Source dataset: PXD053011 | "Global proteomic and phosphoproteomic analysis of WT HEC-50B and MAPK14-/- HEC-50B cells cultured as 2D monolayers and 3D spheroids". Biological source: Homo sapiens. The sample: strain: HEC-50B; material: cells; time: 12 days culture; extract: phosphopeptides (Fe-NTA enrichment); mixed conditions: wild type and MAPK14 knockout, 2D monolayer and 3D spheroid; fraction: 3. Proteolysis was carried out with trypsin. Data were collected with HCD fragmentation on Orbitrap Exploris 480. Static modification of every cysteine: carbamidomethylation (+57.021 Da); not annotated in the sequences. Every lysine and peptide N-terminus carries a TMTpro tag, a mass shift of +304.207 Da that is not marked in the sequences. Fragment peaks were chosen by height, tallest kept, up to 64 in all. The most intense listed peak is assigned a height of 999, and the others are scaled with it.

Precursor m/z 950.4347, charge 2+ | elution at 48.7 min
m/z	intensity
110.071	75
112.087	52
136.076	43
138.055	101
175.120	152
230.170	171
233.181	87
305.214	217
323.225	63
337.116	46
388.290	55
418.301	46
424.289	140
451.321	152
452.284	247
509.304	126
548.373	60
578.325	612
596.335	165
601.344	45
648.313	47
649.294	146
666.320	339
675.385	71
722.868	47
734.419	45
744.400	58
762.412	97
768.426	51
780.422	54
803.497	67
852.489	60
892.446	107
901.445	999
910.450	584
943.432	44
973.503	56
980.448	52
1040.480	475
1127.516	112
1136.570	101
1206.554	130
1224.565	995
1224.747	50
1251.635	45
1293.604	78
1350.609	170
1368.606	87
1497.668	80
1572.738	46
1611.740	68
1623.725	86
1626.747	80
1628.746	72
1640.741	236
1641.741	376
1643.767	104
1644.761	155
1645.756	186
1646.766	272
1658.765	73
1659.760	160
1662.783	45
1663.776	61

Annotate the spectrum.
901.445  parent-H3PO4++
1224.565  y12
578.325  b3-H3PO4
1040.480  y10
666.320  y6
452.284  b1
305.214  tag ion
1350.609  y14-H3PO4
175.120  y1
649.294  y6-NH3
424.289  a1
1206.554  y12-H2O
509.304  b2
1127.516  y11
1136.570  b9-H3PO4
762.412  b5-H3PO4
675.385  b4-H3PO4
973.503  b8-H3PO4
112.087  immonium R-NH3
648.313  a3
943.432  y9
136.076  immonium Y

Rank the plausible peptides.
1. FGS(ph)PSPGGYPGSYSR 0.95
2. FGSPS(ph)PGGYPGSYSR 0.05
These differ only in where the modification sits.